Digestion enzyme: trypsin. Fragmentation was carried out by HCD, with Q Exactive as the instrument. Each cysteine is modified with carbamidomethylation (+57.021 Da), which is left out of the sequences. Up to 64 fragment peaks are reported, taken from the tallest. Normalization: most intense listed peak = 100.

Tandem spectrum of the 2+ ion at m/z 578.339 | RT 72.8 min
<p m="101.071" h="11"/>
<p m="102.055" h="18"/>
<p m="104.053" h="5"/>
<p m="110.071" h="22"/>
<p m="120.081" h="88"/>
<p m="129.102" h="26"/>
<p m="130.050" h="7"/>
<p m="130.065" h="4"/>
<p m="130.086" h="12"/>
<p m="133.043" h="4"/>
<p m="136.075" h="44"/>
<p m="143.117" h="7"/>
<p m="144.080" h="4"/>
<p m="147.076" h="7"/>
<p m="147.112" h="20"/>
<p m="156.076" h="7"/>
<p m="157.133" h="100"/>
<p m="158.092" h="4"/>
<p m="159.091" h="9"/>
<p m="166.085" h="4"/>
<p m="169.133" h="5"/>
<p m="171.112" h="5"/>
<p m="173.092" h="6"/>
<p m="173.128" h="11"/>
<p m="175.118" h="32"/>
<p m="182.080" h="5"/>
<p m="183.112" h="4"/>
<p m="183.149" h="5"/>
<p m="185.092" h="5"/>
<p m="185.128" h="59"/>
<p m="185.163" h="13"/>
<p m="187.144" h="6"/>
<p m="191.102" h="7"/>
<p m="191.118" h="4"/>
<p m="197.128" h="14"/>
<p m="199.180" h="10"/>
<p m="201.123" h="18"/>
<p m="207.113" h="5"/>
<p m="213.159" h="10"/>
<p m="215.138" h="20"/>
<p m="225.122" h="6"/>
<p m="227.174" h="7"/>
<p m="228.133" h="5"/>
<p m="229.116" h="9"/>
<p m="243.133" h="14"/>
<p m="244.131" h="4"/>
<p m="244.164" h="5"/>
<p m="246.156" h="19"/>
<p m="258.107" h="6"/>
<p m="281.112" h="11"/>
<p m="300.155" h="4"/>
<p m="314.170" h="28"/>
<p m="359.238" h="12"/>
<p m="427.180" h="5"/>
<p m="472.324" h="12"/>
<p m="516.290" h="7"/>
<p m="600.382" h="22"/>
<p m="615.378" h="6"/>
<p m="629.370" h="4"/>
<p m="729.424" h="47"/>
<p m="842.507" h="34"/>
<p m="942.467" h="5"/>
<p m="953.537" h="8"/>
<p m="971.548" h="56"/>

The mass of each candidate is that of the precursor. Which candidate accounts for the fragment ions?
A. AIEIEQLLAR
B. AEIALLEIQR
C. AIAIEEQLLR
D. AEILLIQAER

Option A. b and y ion matches: 10 for A, 3 for B, 3 for C and 4 for D.

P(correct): 0.99
Fragment annotation: 175.118 = y1 +R, 246.156 = y2 +A, 359.238 = y3 +L, 472.324 = y4 +L, 600.382 = y5 +Q, 729.424 = y6 +E, 842.507 = y7 +I, 971.548 = y8 +E, 185.128 = b2 +AI, 314.170 = b3 +E, 158.092 = y1-NH3, 953.537 = y8-H2O, 157.133 = a2, 199.180 = internal LL-CO, 215.138 = internal IE-CO, 225.122 = internal IE-H2O, 227.174 = internal LL, 243.133 = internal IE, 258.107 = internal EQ, 101.071 = Q immonium, 102.055 = E immonium